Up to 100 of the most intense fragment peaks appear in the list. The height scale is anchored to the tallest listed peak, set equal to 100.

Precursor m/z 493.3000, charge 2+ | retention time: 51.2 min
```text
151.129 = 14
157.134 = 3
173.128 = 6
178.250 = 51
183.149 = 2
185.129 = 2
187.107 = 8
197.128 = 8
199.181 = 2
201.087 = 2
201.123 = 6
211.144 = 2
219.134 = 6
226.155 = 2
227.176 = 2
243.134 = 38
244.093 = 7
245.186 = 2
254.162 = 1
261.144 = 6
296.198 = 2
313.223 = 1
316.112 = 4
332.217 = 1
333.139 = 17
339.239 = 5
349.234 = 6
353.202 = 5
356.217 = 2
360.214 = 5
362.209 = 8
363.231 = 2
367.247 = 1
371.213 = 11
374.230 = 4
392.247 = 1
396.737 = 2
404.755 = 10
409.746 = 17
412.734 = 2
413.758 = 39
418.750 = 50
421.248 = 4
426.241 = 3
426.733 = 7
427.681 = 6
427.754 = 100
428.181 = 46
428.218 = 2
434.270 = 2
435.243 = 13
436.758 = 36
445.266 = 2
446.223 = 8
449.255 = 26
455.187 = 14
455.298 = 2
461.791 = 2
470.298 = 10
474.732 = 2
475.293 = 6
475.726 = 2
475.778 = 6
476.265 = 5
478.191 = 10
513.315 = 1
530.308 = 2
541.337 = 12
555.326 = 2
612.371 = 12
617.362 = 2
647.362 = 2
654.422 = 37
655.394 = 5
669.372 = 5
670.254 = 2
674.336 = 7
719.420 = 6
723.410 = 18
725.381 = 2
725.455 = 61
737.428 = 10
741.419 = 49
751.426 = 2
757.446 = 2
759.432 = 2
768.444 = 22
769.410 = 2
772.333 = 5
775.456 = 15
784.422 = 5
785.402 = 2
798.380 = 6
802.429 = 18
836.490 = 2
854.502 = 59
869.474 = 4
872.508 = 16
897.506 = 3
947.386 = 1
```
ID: LPKTTALEL (prob. 99%)
Mods: none; Elemental formula: C45H80N10O14; Precursor error: -0.1 ppm; Intensity explained: 40%; Bonds covered: 7 of 8; Protein: Protein SON (SON, P18583); Residues: 364-372; Taxon: Homo sapiens; Residues the ladder does not order: none
Peaks accounted for: y2 at 261.144; y3 at 374.230; y4 at 445.266; y6 at 647.362; y7 at 775.456; y8 at 872.508; y8(2+) at 436.758; b2 at 211.144; b3 at 339.239; b5 at 541.337; b6 at 612.371; b7 at 725.455; b7(2+) at 363.231; b8 at 854.502; b8(2+) at 427.754; y2-H2O at 243.134; y3-H2O at 356.217; y7-H2O at 757.446; b8-H2O at 836.490; b8-H2O(2+) at 418.750; a2 at 183.149
Further peaks fit a co-eluting peptide: ALKDLINEA [z=2] - b2 at 185.129; b3 at 313.223; y3 at 333.139; y4 at 446.223; b6 at 654.422; y6 at 674.336; y7 at 802.429; b8 at 897.506

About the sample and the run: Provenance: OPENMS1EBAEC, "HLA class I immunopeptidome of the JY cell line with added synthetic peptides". Source species: Homo sapiens. Sample details: strain: JY cell line. Digestion enzyme: none used. MS/MS fragmentation: CID.